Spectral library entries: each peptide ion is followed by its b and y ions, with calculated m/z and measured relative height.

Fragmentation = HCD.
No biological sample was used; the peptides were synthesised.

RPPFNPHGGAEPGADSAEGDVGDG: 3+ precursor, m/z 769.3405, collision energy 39
```
(191.066 209) = y2
(248.088 86) = y3
(254.161 57) = b2
(306.666 73) = b5++
(423.722 70) = b7++
(452.233 140) = b8++
(480.744 456) = b9++
(516.262 390) = b10++
(580.783 999) = b11++
(612.325 434) = b5
(629.310 84) = b12++
(657.821 465) = b13++
(693.339 218) = b14++
(709.378 58) = b6
(750.853 181) = b15++
(794.369 119) = b16++
(846.437 274) = b7
(960.480 68) = b9
(1031.517 147) = b10
(1160.560 635) = b11
```

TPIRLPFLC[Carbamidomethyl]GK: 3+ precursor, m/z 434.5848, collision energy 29
```
(147.113 57) = y1
(199.108 45) = b2
(204.134 73) = y2
(234.650 34) = b4++
(239.128 12) = y4++
(291.192 53) = b5++
(339.719 28) = b6++
(361.189 56) = y6++
(364.165 146) = y3
(468.293 45) = b4
(477.249 163) = y4
(495.781 142) = y8++
(552.323 660) = y9++
(581.377 50) = b5
(600.850 999) = y10++
(624.317 84) = y5
(721.370 76) = y6
(825.498 21) = b7
```

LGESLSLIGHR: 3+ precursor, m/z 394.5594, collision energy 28
```
(171.113 222) = b2
(175.119 272) = y1
(241.645 102) = y4++
(298.187 61) = y5++
(312.178 121) = y2
(341.703 131) = y6++
(369.199 999) = y3
(387.187 81) = b4
(398.245 47) = y7++
(441.761 239) = y8++
(482.283 630) = y4
(506.283 195) = y9++
(534.793 514) = y10++
(587.304 95) = b6
(595.367 296) = y5
(682.399 757) = y6
(795.484 98) = y7
(882.516 196) = y8
```

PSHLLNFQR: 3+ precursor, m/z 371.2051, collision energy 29
```
(175.119 841) = y1
(185.092 49) = b2
(218.121 60) = b4++
(303.178 410) = y2
(322.151 844) = b3
(435.235 519) = b4
(450.246 699) = y3
(564.289 999) = y4
(677.373 222) = y5
(790.457 91) = y6
```

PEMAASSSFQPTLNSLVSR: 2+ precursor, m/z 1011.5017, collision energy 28
```
(175.119 51) = y1
(227.103 328) = b2
(262.151 131) = y2
(358.143 294) = b3
(361.219 74) = y3
(429.180 240) = b4
(474.303 41) = y4
(493.785 7) = y9++
(500.217 219) = b5
(561.336 83) = y5
(587.249 109) = b6
(674.281 45) = b7
(675.378 131) = y6
(761.313 39) = b8
(788.462 43) = y7
(889.510 38) = y8
(898.454 15) = y17++
(908.382 42) = b9
(986.563 999) = y9
(1036.440 162) = b10
(1114.621 250) = y10
(1261.690 167) = y11
(1347.625 10) = b13
(1348.722 181) = y12
(1435.754 187) = y13
(1461.668 9) = b14
(1522.786 247) = y14
(1593.823 130) = y15
(1664.860 67) = y16
(1760.852 10) = b17
(1795.901 25) = y17
```

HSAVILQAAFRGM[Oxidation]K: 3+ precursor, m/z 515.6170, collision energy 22
```
(147.113 254) = y1
(225.098 425) = b2
(296.135 38) = b3
(311.190 257) = b6++
(363.192 59) = y6++
(375.219 249) = b7++
(395.204 140) = b4
(398.710 126) = y7++
(410.737 265) = b8++
(462.740 154) = y8++
(507.271 207) = y4
(508.288 679) = b5
(519.282 77) = y9++
(575.824 72) = y10++
(597.841 44) = b11++
(621.372 289) = b6
(625.358 146) = y11++
(654.339 226) = y5
(660.876 752) = y12++
(699.869 62) = b13++
(704.392 999) = y13++
(749.430 129) = b7
(796.413 365) = y7
(924.472 152) = y8
```

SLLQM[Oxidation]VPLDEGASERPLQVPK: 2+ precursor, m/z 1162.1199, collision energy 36
```
(147.113 175) = y1
(201.123 509) = b2
(244.166 322) = y2
(314.207 208) = b3
(442.266 143) = b4
(589.301 178) = b5
(837.531 156) = y7
(1053.605 94) = y9
(1181.664 122) = y11
(1310.706 339) = y12
(1425.733 155) = y13
(1538.817 104) = y14
(1635.870 999) = y15
(1734.938 98) = y16
```